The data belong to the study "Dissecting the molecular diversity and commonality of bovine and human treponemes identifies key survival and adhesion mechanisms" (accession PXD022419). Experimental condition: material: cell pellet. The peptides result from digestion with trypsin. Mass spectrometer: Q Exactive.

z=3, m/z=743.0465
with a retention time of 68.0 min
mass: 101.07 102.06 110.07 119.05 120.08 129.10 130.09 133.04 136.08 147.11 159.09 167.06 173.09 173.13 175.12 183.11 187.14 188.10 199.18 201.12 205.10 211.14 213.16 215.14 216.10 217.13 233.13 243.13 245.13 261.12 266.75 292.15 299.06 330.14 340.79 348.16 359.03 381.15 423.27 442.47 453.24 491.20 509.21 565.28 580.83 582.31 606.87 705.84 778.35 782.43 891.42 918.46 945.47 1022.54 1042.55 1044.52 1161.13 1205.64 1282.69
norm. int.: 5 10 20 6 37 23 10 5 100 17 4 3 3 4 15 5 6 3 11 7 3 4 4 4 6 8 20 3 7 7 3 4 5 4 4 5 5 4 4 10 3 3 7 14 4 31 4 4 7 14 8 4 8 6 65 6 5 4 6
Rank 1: ENHQSISLLYPYSIPFYR
P(correct): 99%
Formula: C105H151N25O29
Monoisotopic mass: 2226.1110 Da
Bond coverage: 8 of 17
Precursor neutral mass: 2226.118 Da
Fragment annotation: 101.07 is Q immonium | 102.06 is a1 | 110.07 is H immonium | 120.08 is F immonium | 136.08 is Y immonium | 173.13 is internal SI-28 | 175.12 is y1 | 183.11 is internal SI-18 | 201.12 is internal SI | 211.14 is internal IP | 216.10 is a2 | 217.13 is internal PF-28 | 233.13 is internal YP-28 | 243.13 is y3^2 | 245.13 is internal PF | 261.12 is internal YP | 348.16 is internal PYS | 381.15 is b3 | 491.20 is b4-18 | 509.21 is b4 | 565.28 is y4-17 | 582.31 is y4 | 778.35 is b7-18 | 782.43 is y6 | 891.42 is b8-18 | 1022.54 is b9 | 1042.55 is y8